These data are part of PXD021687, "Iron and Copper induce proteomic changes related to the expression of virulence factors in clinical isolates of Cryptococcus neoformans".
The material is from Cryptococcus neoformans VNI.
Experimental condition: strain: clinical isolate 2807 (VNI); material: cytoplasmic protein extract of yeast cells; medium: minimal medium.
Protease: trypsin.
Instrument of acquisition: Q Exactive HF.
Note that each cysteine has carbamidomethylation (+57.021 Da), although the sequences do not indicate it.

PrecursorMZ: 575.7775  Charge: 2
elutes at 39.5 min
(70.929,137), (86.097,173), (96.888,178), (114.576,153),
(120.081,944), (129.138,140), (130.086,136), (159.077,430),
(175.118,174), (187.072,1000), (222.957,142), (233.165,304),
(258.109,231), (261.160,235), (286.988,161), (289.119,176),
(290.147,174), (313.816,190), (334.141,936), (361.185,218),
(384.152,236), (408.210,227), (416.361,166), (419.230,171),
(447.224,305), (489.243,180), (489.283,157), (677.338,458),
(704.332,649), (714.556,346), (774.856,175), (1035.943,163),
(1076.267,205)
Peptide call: GEFLQSQADR (firm, 99%)
Modifications: none; Calculated mass: 1149.5415 Da; Share of listed intensity explained: 61%; Cleavages seen: 7 of 9; From protein: Succinate dehydrogenase [ubiquinone] iron-sulfur subunit, mitochondrial (CNAG_03226, J9VST7); Species: Cryptococcus neoformans; Precursor neutral mass: 1149.540 Da
Peak assignments: 175.12 [y1]; 290.15 [y2]; 361.19 [y3]; 489.24 [y4]; 704.33 [y6]; 187.07 [b2]; 334.14 [b3]; 447.22 [b4]; 159.08 [a2]; 419.23 [a4]; 233.17 [int(FL-CO)]; 261.16 [int(FL)]; 86.10 [Imm-L/I]; 120.08 [Imm-F]